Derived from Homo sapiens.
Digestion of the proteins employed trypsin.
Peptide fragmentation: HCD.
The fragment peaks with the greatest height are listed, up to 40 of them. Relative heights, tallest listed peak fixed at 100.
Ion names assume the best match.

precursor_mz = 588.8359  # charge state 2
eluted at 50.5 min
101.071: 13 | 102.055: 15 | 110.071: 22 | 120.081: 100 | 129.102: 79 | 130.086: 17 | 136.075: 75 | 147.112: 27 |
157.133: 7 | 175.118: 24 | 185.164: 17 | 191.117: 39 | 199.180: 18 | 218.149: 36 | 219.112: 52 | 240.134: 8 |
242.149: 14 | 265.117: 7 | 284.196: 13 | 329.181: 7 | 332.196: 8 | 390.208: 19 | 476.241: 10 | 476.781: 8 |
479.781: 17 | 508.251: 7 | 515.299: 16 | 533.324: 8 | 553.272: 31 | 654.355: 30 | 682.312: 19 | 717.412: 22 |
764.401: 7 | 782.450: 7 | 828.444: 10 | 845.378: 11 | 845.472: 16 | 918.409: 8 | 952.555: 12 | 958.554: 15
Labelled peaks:
147.11: y1
218.15: y2
717.41: y6
845.47: y7
958.55: y8
479.78: y8++
515.30: y9++
219.11: b2
332.20: b3
129.10: y1-H2O
130.09: y1-NH3
329.18: y3-H2O
828.44: y7-NH3
191.12: a2
242.15: internal LQ
101.07: imm Q
102.06: imm E
120.08: imm F
Likeliest peptide: FALQKLEEAK (confidence 0.99)
Modifications: none
Theoretical neutral mass: 1175.6550 Da
Intensity explained: 58%
Bonds covered: 6 of 9
Protein match: RNA polymerase II-associated protein 3 (RPAP3, Q9H6T3)
Residues: 212-221
Stretches of unproven order: K5-E8